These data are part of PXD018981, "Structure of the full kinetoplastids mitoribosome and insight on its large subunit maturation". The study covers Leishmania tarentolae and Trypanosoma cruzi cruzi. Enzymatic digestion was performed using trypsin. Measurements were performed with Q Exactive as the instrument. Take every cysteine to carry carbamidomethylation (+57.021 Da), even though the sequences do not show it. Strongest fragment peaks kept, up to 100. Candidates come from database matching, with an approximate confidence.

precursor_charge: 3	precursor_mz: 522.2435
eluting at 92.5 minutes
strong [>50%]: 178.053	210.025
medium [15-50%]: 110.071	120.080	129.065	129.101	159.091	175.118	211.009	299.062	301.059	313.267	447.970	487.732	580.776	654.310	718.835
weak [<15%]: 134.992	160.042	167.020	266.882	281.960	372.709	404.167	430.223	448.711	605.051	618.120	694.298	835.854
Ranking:
#1 GAEFWDDAVNRER [99%]
Precursor error: +1.3 ppm | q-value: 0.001
Explained peaks: y1 = 175.118, y6++ = 372.709, y7++ = 430.223, y8++ = 487.732, y9++ = 580.776, y10++ = 654.310, y11++ = 718.835, b2 = 129.065, F immonium = 120.080, W immonium = 159.091